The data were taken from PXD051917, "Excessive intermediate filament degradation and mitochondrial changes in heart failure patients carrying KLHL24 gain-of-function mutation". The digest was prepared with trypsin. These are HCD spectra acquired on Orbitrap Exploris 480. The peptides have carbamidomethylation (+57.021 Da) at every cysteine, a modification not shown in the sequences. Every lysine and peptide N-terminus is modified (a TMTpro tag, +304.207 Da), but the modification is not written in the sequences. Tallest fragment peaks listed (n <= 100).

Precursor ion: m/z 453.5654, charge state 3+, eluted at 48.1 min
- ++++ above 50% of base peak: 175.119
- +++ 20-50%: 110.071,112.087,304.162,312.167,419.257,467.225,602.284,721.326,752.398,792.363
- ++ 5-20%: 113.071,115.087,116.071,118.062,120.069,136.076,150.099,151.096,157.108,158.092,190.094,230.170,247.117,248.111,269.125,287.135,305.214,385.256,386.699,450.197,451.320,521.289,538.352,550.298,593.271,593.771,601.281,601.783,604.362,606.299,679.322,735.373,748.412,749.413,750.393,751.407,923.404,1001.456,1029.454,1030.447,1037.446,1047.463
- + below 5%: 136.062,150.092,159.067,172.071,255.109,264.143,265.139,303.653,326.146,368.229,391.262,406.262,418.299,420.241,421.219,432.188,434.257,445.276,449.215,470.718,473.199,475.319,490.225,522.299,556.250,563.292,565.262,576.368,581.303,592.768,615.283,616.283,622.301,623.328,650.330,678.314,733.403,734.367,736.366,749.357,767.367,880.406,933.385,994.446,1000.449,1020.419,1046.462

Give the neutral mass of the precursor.
1357.674 Da, found by subtracting 1.00728 from the m/z and multiplying the difference by 3.

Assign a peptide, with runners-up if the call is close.
NMADRYER [0.99]

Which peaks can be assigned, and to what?
112.087: imm(R-NH3)
136.076: imm(Y)
157.108: y1-H2O
158.092: y1-NH3
175.119: y1
287.135: y2-NH3
303.653: y4-NH3(2+)
304.162: y2
305.214: whole tag
312.167: y4(2+)
391.262: a1
419.257: b1
449.215: y3-H2O
450.197: y3-NH3
467.225: y3
470.718: y7(2+)
522.299: a2
550.298: b2
606.299: y4-NH3
623.328: y4
721.326: y5-NH3
736.366: b4
792.363: y6-NH3
923.404: y7-NH3

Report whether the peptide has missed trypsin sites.
1, located after R5.

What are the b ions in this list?
b1, b2 and b4.

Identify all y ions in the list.
y1, y2, y3, y4 and y7.

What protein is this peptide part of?
CTP synthase 2 (CTPS2, Q9NRF8), residues 287 to 294.